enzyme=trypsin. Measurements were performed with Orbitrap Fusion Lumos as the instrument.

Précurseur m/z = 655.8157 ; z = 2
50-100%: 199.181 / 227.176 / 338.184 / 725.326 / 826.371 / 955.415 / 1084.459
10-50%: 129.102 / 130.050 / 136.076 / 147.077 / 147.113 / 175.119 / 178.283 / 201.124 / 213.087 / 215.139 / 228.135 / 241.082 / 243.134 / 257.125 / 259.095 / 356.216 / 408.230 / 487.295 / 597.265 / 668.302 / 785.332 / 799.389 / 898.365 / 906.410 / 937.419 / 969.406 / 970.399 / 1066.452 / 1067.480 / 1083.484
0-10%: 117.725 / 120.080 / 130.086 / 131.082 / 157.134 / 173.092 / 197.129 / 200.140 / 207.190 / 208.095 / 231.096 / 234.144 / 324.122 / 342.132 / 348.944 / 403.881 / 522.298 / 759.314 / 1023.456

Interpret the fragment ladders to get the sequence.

The 2+ precursor ion, m/z 655.8157, has neutral mass 1309.617 Da.

The y ladder begins at 19.018 (water plus a proton) and is read from the C-terminus:
y1 175.119: +156.101 = R
y2 338.184: +163.065 = Y
y(n) 597.265: +259.081 = possibly M + Q
y(n) 668.302: +71.037 = A
y(n) 725.326: +57.024 = G
y(n) 826.371: +101.045 = T
y(n) 955.415: +129.044 = E
y(n) 1084.459: +129.044 = E
From the last y ion to the intact peptide (MH+): 226.17 = possibly L/I + L/I

b series, read from the N-terminus, starting from a proton (1.007):
b2 227.176: +226.169 = possibly L/I + L/I
b3 356.216: +129.040 = E

Putting the steps together: [226.169 Da]EETGA[259.081 Da]YR. This is not a full sequence.

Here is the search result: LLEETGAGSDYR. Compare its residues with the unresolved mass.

LL weighs 226.168, for the gap of 226.169.
GSD weighs 259.080, for the gap of 259.081.
The whole peptide comes to 1309.615 Da, against 1309.617 measured.

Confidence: very high
Peaks accounted for: 175.12 y1, 338.18 y2, 597.27 y5, 668.30 y6, 725.33 y7, 826.37 y8, 955.42 y9, 1084.46 y10, 227.18 b2, 356.22 b3, 1066.45 y10-H2O, 199.18 a2, 213.09 internal ET-H2O, 215.14 internal LE-CO, 231.10 internal ET, 241.08 internal EE-H2O, 243.13 internal LE, 259.10 internal EE, 136.08 Imm-Y